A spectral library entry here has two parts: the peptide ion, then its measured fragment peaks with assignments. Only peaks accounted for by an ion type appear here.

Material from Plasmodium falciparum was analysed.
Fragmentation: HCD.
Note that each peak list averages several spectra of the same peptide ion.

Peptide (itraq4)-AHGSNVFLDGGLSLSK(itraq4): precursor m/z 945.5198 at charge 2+
110.071 <75> [imm H]; 145.108 <48> [whole tag]; 173.128 <4> [int LS-CO]; 188.150 <7> [a1];
195.087 <9> [int HG]; 201.123 <7> [int LS]; 216.145 <10> [b1]; 228.134 <8> [int GGL];
229.118 <6> [int LD]; 274.188 <4> [y1-NH3]; 291.215 <100> [y1]; 325.210 <6> [a2];
343.160 <6> [int LDGG]; 353.205 <13> [b2]; 378.247 <46> [y2]; 396.161 <5> [int HGSN];
479.248 <6> [b4-H2O]; 491.332 <15> [y3]; 497.262 <4> [b4]; 578.364 <20> [y4];
593.292 <5> [b5-H2O]; 611.302 <31> [b5]; 682.375 <10> [a6]; 691.444 <5> [y5];
710.370 <23> [b6]; 748.469 <4> [y6]; 805.490 <34> [y7]; 829.447 <8> [a7];
857.439 <13> [b7]; 920.521 <16> [y8]; 1033.597 <9> [y9]; 1085.545 <10> [b9];
1180.667 <14> [y10]
Confidence in the match: secure, 99%

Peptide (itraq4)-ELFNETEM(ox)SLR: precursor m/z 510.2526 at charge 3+
102.055 <82> [imm E]; 145.109 <49> [whole tag]; 158.093 <15> [y1-NH3]; 175.120 <74> [y1];
246.158 <21> [a1]; 271.178 <9> [y2-NH3]; 274.153 <67> [b1]; 288.205 <22> [y2];
357.227 <12> [y3-H2O]; 359.243 <11> [a2]; 375.238 <55> [y3]; 387.238 <100> [b2];
458.276 <75> [y4-CH4SO]; 506.313 <28> [a3]; 522.275 <35> [y4]; 534.308 <58> [b3];
587.318 <62> [y5-CH4SO]; 648.352 <68> [b4]; 651.317 <30> [y5]; 688.368 <34> [y6-CH4SO];
752.365 <14> [y6]; 777.395 <21> [b5]
Confidence in the match: secure, 99%

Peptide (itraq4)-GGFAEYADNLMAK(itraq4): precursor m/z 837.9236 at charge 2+
136.076 <20> [imm Y]; 145.109 <26> [whole tag]; 174.135 <7> [a1]; 202.130 <11> [b1];
228.134 <36> [int NL]; 230.077 <6> [int DN]; 231.158 <4> [a2]; 259.152 <20> [b2];
291.215 <98> [y1]; 362.253 <73> [y2]; 378.226 <78> [a3]; 406.221 <70> [b3];
449.263 <13> [a4]; 477.259 <68> [b4]; 493.293 <56> [y3]; 578.307 <23> [a5];
606.302 <100> [b5]; 606.377 <17> [y4]; 703.394 <5> [y5-NH3]; 720.421 <41> [y5];
741.365 <10> [a6]; 769.365 <30> [b6]; 828.918 <7> [prec-H2O++]; 829.414 <10> [prec-NH3++];
835.448 <18> [y6]; 840.402 <14> [b7]; 906.486 <22> [y7]; 955.428 <18> [b8];
1069.553 <10> [y8]; 1182.558 <8> [b10]
Confidence in the match: secure, 99%

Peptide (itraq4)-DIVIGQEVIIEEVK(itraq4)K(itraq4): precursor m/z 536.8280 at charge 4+
102.055 <8> [imm E]; 186.087 <9> [int GQ]; 199.181 <4> [int II-CO]; 213.159 <6> [int IV];
227.175 <3> [int II]; 258.109 <3> [int QE]; 315.130 <9> [int GQE]; 345.222 <3> [y6+++];
373.220 <3> [b2]; 382.915 <4> [y7+++]; 396.262 <5> [y4++]; 415.937 <3> [y8+++];
428.214 <4> [int IGQE]; 444.293 <4> [a3]; 460.784 <21> [y5++]; 472.288 <25> [b3];
517.327 <78> [y6++]; 573.870 <100> [y7++]; 585.372 <33> [b4]; 623.404 <38> [y8++];
642.392 <7> [b5]; 678.918 <7> [y9-H2O++]; 687.925 <43> [y9++]; 770.452 <17> [b6];
771.948 <3> [y11-NH3++]; 780.462 <6> [y11++]; 899.494 <41> [b7]; 998.564 <8> [b8];
1563.865 <3> [b13-H2O]
Confidence in the match: secure, 99%

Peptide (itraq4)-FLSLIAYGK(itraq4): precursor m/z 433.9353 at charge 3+
136.076 <71> [imm Y]; 145.108 <13> [whole tag]; 207.114 <14> [int AY-CO]; 235.109 <2> [int AY];
256.155 <4> [y3++]; 264.184 <4> [a1]; 291.216 <22> [y1]; 292.179 <17> [b1];
348.238 <100> [y2]; 377.269 <2> [a2]; 405.264 <15> [b2]; 464.302 <5> [a3];
474.285 <58> [b3-H2O]; 492.296 <40> [b3]; 511.302 <43> [y3]; 577.386 <10> [a4];
582.340 <29> [y4]; 587.370 <43> [b4-H2O]; 605.381 <23> [b4]; 690.470 <1> [a5];
718.466 <7> [b5]; 789.502 <2> [b6]
Confidence in the match: secure, 99%